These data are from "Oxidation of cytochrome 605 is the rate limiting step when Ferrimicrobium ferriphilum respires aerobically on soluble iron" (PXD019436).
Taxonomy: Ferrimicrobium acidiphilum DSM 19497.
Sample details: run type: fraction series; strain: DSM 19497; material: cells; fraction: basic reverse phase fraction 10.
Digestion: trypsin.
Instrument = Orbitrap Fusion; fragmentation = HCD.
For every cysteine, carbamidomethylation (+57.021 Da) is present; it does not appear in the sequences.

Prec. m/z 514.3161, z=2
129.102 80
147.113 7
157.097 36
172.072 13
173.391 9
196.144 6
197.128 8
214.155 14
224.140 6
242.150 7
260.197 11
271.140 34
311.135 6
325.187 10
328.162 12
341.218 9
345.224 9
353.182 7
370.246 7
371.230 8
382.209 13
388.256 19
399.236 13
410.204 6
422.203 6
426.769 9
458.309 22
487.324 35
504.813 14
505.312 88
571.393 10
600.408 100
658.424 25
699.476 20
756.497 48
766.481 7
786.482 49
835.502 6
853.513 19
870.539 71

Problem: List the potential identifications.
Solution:
* QLGASIIAVR, probability 0.98

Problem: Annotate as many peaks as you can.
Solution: a2 at 214.155, b2-H2O at 224.140, b2 at 242.150, y3 at 345.224, b4-NH3 at 353.182, y4 at 458.309, precursor-H2O²⁺ at 505.312, y5 at 571.393, y6 at 658.424, y8 at 786.482, b9-H2O at 835.502, b9 at 853.513
Likely interfering peptide: GVNGVLVQLK (2+, m/z 513.82): y1 at 147.113, b2 at 157.097, y2 at 260.197, b3 at 271.140, b4 at 328.162, y3 at 388.256, y4 at 487.324, y5 at 600.408, y6 at 699.476, y7 at 756.497, y8 at 870.539